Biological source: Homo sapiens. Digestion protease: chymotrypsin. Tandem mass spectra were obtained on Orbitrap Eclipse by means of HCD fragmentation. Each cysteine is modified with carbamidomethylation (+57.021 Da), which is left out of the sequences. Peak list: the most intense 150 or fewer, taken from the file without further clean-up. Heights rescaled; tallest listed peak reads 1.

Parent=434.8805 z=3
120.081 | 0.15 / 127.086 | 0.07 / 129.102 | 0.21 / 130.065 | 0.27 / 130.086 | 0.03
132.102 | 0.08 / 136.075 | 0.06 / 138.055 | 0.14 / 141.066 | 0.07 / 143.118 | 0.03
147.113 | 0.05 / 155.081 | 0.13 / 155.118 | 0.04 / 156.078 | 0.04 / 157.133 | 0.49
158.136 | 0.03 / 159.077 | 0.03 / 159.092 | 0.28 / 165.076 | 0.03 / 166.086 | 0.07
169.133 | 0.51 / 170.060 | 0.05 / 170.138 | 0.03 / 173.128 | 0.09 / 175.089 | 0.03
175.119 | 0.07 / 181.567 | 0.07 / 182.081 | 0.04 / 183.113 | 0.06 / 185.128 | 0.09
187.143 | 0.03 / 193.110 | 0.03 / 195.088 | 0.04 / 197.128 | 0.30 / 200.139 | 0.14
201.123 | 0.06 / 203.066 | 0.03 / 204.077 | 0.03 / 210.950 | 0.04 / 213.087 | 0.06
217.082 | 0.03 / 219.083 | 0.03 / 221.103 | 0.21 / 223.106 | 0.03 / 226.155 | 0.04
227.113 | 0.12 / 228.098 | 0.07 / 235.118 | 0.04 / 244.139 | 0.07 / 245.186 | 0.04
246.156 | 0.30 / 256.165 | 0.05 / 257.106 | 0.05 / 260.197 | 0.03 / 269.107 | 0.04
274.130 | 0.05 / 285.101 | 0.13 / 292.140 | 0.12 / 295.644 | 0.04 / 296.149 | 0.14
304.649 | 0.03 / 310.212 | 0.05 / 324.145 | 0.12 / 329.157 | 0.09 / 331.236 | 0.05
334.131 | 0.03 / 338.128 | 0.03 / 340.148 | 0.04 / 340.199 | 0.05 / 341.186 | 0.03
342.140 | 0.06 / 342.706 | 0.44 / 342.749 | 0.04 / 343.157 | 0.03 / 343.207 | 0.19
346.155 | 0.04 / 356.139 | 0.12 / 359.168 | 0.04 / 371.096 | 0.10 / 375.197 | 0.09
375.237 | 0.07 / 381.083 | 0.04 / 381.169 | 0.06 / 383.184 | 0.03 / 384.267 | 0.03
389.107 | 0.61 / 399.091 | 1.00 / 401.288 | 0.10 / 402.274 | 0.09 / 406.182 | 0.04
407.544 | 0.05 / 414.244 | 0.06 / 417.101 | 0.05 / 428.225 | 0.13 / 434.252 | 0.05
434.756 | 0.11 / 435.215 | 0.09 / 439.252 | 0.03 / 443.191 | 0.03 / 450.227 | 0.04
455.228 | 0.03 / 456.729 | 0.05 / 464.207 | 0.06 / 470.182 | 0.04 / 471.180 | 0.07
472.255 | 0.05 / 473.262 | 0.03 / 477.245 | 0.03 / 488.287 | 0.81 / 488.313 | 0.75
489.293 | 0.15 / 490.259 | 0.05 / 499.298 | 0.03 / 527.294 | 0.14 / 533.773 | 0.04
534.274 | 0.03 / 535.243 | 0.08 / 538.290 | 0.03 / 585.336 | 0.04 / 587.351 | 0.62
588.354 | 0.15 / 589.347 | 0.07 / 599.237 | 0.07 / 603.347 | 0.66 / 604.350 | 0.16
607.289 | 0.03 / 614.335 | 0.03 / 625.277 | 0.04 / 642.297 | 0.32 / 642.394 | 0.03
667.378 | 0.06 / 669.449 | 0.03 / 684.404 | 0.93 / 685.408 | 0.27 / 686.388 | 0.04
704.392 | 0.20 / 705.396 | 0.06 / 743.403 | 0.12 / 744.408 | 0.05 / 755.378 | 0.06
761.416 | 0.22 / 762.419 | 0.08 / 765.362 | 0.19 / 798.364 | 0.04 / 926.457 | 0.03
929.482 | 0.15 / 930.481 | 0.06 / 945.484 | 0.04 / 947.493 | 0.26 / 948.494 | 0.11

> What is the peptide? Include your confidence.
AM[Oxidation]HWGTDSRLL
Assignment confidence: 0.98
Other possibilities: -

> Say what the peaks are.
y1 (132.10) | b2-CH4SO (155.08) | immonium W (159.09) | b2 (219.08) | y2 (245.19) | b3-CH4SO (292.14) | b3-H2O (338.13) | b3 (356.14) | int. DSR (359.17) | int. HWG (381.17) | y3 (401.29) | int. M[Oxidation]HW (471.18) | y4 (488.31) | y9-H2O++ (533.77) | y9-H2O++ 13C (534.27) | b5-CH4SO (535.24) | y5-H2O (585.34) | b5 (599.24) | y5 (603.35) | y5 13C (604.35) | y10-H2O++ (607.29) | y6-H2O (686.39) | y6 (704.39) | y6 13C (705.40) | y7-H2O (743.40) | y7-H2O 13C (744.41) | y7 (761.42) | y7 13C (762.42) | y8-H2O (929.48) | y8-H2O 13C (930.48) | y8 (947.49) | y8 13C (948.49)

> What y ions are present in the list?
y1, y2, y3, y4, y5, y6, y7 and y8.

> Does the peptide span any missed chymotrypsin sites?
Missed sites: 2, after W4 and L10.

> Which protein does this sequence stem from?
Guanine nucleotide-binding protein G(I)/G(S)/G(T) subunit beta-2 (GNB2, P62879), residues 60 to 70; the same sequence is also encoded elsewhere (other genes: 1).

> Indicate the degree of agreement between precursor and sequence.
Calculation gives m/z 434.8802, hence an error of +0.8 ppm.